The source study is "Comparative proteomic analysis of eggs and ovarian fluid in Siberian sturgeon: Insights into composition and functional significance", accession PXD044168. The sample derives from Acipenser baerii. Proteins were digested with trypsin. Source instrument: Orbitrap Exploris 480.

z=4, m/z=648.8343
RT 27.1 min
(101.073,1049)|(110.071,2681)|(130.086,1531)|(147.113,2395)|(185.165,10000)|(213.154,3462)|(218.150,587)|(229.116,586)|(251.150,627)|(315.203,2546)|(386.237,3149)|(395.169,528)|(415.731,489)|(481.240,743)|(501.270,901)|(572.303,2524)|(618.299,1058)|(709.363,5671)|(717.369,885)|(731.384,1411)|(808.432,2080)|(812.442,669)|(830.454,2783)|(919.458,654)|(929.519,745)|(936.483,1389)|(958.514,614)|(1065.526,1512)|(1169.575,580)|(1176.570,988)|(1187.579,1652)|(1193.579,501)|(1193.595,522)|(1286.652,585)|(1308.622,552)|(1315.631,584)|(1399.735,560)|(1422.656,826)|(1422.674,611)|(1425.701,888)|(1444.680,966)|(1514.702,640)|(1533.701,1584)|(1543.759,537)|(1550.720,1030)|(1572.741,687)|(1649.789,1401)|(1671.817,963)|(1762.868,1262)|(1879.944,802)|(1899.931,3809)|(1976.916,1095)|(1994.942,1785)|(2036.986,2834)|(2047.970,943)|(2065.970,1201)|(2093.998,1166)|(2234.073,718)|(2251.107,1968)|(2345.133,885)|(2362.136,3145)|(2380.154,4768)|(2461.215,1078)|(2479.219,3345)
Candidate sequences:
- IVETLHHLVQNN[+0.9840]QEQVHADAPAK, 80%
- IVETLHHLVQN[+0.9840]NQEQVHADAPAK, 15%
The site of the modification is ambiguous.
Neutral mass: 2591.308 Da
Ion assignments, taking the likeliest candidate: 110.071 (H immonium) | 130.086 (y1-NH3) | 147.113 (y1) | 185.165 (a2) | 218.150 (y2) | 229.116 (VE internal) | 251.150 (LH internal) | 315.203 (y3) | 386.237 (y4) | 395.169 (HADA internal) | 415.731 (b7^2+) | 481.240 (ETLH internal) | 501.270 (y5) | 572.303 (y6) | 709.363 (y7) | 717.369 (y19^3+) | 808.432 (y8) | 812.442 (b7-H2O) | 830.454 (b7) | 919.458 (y9-NH3) | 936.483 (y9) | 1065.526 (y10) | 1176.570 (y11-NH3) | 1193.595 (y11) | 1308.622 (y12) | 1399.735 (b12) | 1422.656 (y13) | 1533.701 (y14-NH3) | 1550.720 (y14) | 1649.789 (y15) | 1762.868 (y16) | 1899.931 (y17) | 2036.986 (y18) | 2234.073 (y20-NH3) | 2251.107 (y20) | 2362.136 (y21-H2O) | 2380.154 (y21) | 2461.215 (y22-H2O) | 2479.219 (y22)